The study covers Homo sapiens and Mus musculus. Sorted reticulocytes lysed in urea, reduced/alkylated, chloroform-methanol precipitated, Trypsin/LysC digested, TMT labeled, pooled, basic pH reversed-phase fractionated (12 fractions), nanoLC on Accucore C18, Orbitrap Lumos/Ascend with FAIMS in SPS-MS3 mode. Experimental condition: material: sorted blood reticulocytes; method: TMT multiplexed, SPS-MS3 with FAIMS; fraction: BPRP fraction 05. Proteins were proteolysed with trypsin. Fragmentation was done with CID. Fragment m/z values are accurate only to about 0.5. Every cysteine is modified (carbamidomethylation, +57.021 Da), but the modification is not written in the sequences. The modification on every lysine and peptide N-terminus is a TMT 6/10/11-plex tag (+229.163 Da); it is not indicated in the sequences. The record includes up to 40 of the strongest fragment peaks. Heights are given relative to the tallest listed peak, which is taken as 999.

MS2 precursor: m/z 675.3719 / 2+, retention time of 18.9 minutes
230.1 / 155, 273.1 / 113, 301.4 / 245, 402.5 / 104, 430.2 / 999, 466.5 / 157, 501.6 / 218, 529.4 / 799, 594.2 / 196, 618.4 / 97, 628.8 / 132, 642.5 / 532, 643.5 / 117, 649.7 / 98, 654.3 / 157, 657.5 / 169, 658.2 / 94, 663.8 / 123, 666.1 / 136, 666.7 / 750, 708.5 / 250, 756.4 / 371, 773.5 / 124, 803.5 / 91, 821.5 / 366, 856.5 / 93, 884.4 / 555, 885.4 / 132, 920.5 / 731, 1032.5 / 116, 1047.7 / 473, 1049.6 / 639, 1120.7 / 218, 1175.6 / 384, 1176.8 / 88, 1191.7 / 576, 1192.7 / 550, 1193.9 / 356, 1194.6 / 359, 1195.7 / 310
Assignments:
y4	594.2
y5	708.5
y6	821.5
y7	920.5
y8	1049.6
b1	301.4
b2	430.2
b3	529.4
b4	642.5
b5	756.4
b6	884.4
b7	1047.7
b8	1175.6
y8-NH3	1032.5
a1	273.1
a2	402.5
a6	856.5
precursor-H2O^2	666.7
b4 M+1	643.5
b6 M+1	885.4
Peptide: AEVLNQYQR
Match confidence: high
Chemical formula: C56[13C]4H97N16[15N]O18
Monoisotopic mass: 1348.7302 Da
Precursor mass error: -0.7 ppm
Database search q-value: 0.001
Precursor neutral mass: 1348.729 Da